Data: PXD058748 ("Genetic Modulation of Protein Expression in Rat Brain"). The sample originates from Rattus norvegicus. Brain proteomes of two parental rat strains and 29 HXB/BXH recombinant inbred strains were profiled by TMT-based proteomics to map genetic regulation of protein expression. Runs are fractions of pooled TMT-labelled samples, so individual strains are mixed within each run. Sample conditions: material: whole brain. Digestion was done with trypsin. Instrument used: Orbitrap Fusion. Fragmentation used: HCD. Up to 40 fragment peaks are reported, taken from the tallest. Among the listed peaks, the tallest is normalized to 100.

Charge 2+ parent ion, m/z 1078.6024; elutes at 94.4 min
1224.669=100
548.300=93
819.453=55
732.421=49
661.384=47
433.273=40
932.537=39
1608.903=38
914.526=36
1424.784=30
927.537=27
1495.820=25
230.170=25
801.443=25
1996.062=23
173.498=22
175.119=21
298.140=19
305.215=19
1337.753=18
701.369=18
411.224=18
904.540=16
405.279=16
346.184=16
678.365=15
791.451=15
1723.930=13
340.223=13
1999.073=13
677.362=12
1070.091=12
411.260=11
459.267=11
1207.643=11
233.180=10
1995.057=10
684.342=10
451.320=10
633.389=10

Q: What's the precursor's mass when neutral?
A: 2155.190 Da, which is the difference m/z − 1.00728 multiplied by 2.

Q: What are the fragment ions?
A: 175.119 [y1 +R], 346.184 [y3 +GN], 459.267 [y4 +I], 701.369 [y6 +NQ], 927.537 [y8 +LI], 1224.669 [y11 +PAE], 1337.753 [y12 +L], 1424.784 [y13 +S], 1495.820 [y14 +A], 1608.903 [y15 +L], 1723.930 [y16 +D], 433.273 [b1 +[TMTpro]-Q], 548.300 [b2 +D], 661.384 [b3 +L], 732.421 [b4 +A], 819.453 [b5 +S], 932.537 [b6 +L], 684.342 [y6-NH3], 1207.643 [y11-NH3], 801.443 [b5-H2O], 914.526 [b6-H2O], 405.279 [a1], 633.389 [a3], 904.540 [a6], 1070.091 [precursor-NH3^2], 298.140 [internal PAE], 411.224 [internal LPAE], 305.215 [whole tag]

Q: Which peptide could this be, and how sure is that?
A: [TMTpro]-QDLASLPAELINQIGNR (confidence 99%)